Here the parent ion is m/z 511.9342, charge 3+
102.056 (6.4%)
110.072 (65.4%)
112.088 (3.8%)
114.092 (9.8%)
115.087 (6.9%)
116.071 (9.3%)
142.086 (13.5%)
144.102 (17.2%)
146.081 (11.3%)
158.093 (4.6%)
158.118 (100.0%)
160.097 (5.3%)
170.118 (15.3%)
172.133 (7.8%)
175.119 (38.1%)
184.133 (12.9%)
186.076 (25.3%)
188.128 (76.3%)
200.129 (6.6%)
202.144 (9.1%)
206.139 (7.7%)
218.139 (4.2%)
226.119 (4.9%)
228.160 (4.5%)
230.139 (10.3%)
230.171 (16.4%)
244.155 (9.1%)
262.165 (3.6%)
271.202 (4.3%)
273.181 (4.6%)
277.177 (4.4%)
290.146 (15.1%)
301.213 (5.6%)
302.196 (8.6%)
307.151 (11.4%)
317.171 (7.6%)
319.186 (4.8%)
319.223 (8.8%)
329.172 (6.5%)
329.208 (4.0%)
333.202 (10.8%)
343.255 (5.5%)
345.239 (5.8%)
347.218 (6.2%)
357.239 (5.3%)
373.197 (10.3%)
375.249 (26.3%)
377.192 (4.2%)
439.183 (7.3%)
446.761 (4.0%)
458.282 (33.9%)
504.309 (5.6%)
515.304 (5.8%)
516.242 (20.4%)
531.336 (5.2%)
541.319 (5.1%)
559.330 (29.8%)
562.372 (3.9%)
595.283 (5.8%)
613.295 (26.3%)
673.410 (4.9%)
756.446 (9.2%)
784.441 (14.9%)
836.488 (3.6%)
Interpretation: [TMT6plex]-LN[Deamidated]TPQHPPEDR, 0.99
Formula: C63[13C]4H105N18[15N]O22
Theoretical neutral mass: 1532.7786 Da
Mass error: +1.4 ppm
Share of listed intensity explained: 38%
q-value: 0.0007
Species: Mus musculus
Order not fixed by the main ion series: P4-Q5, P8-E9
What each peak is:
102.056 (6.4%) <E immonium>
110.072 (65.4%) <H immonium>
112.088 (3.8%) <R-NH3 immonium>
114.092 (9.8%) <?>
115.087 (6.9%) <?>
116.071 (9.3%) <?>
142.086 (13.5%) <?>
144.102 (17.2%) <?>
146.081 (11.3%) <?>
158.093 (4.6%) <y1-NH3>
158.118 (100.0%) <?>
160.097 (5.3%) <?>
170.118 (15.3%) <?>
172.133 (7.8%) <?>
175.119 (38.1%) <y1>
184.133 (12.9%) <?>
186.076 (25.3%) <?>
188.128 (76.3%) <?>
200.129 (6.6%) <?>
202.144 (9.1%) <?>
206.139 (7.7%) <?>
218.139 (4.2%) <?>
226.119 (4.9%) <?>
228.160 (4.5%) <?>
230.139 (10.3%) <?>
230.171 (16.4%) <intact tag>
244.155 (9.1%) <?>
262.165 (3.6%) <?>
271.202 (4.3%) <?>
273.181 (4.6%) <?>
277.177 (4.4%) <?>
290.146 (15.1%) <y2>
301.213 (5.6%) <?>
302.196 (8.6%) <?>
307.151 (11.4%) <y5++>
317.171 (7.6%) <?>
319.186 (4.8%) <?>
319.223 (8.8%) <?>
329.172 (6.5%) <?>
329.208 (4.0%) <?>
333.202 (10.8%) <?>
343.255 (5.5%) <b1>
345.239 (5.8%) <?>
347.218 (6.2%) <?>
357.239 (5.3%) <?>
373.197 (10.3%) <?>
375.249 (26.3%) <?>
377.192 (4.2%) <?>
439.183 (7.3%) <PPED internal>
446.761 (4.0%) <?>
458.282 (33.9%) <b2>
504.309 (5.6%) <?>
515.304 (5.8%) <?>
516.242 (20.4%) <y4>
531.336 (5.2%) <a3>
541.319 (5.1%) <b3-H2O>
559.330 (29.8%) <b3>
562.372 (3.9%) <?>
595.283 (5.8%) <y5-H2O>
613.295 (26.3%) <y5>
673.410 (4.9%) <?>
756.446 (9.2%) <a5>
784.441 (14.9%) <b5>
836.488 (3.6%) <?>

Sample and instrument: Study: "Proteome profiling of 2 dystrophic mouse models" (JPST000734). The sample analysed here came from Mus musculus. Sample conditions: strain: C57BL/6 background; material: tibialis anterior muscle; health: mixed: healthy and Duchenne muscular dystrophy models; time: 16 weeks of age; multiplexed genotypes: wild type, mdx, mdx52 (3 mice each); fraction: IEF fraction 45. The enzyme used for digestion was trypsin. Setup: Q Exactive, HCD.